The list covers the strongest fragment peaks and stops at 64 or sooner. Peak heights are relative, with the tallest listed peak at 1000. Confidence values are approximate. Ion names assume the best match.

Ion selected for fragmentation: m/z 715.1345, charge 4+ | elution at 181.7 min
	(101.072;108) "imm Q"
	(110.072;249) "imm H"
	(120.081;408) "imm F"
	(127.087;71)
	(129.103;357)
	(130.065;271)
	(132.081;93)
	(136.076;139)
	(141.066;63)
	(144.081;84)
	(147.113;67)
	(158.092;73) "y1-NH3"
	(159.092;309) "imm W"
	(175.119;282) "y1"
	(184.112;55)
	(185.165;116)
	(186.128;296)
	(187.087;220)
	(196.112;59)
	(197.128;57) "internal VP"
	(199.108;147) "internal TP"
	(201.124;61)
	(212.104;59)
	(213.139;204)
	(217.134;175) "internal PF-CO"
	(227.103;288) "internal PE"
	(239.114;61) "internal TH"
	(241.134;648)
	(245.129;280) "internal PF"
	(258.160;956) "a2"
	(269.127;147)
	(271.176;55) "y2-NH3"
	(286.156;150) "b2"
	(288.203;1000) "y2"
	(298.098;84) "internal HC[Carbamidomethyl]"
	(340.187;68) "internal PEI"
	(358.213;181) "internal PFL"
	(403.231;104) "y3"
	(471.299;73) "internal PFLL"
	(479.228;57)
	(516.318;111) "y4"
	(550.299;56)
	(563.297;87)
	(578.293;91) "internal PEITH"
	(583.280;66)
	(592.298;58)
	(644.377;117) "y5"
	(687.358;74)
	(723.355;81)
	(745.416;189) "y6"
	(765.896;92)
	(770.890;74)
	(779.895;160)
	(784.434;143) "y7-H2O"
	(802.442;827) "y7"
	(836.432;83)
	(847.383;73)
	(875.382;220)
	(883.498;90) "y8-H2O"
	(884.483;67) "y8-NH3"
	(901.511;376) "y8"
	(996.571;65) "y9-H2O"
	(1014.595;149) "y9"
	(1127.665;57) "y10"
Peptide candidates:
* WVPEITHHC[Carbamidomethyl]PKTPFLLVGTQIDLR (90%)
Modified residues: carbamidomethylation on C9
Calculated monoisotopic mass: 2856.5109 Da
Error: -0.7 ppm
Matched intensity: 64%
Bond coverage: 11 of 23
From protein: Cell division control protein 42 homolog (CDC42, P60953)
Residues: 97-120
Neutral mass: 2856.509 Da
Order not shown by the fragments: W1-V2, P3-F14

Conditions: Biological source: Homo sapiens. Conditions of this sample: material: peripheral blood mononuclear cells; treatment: inflammatory stimulation; extract: cytoplasmic protein fraction; method: Q Exactive, shotgun LC-MS/MS. Proteolysis was carried out with trypsin. Precursors were fragmented using HCD.